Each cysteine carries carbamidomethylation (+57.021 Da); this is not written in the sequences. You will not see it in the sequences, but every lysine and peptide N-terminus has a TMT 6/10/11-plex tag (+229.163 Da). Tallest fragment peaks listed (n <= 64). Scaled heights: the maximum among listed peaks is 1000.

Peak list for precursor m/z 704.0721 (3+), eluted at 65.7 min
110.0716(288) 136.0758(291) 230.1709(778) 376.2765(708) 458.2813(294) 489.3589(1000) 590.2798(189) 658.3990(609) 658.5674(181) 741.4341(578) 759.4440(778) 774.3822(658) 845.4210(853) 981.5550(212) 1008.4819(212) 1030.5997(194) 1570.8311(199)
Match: LDISTLTGVPEEHIK
Assignment confidence: 0.99
Runners-up: none
Mods: only the fixed ones | Backbone bonds with an ion: 7 of 14 | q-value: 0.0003 | Species: Danio rerio | Order not fixed by the main ion series: L1-D2, I3-S4, L6-G8, P10-H13
Fragment assignments: 110.0716 is imm H, 230.1709 is cleaved tag, 376.2765 is y1, 458.2813 is b2, 489.3589 is y2, 658.3990 is b4, 741.4341 is b5-H2O, 759.4440 is b5, 981.5550 is y6, 1030.5997 is b8

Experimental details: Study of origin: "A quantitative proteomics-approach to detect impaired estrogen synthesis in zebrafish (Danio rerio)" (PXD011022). This sample is of Danio rerio origin. Sample conditions: material: liver; time: 21 days exposure. The proteins were cleaved with trypsin. Source instrument: Q Exactive.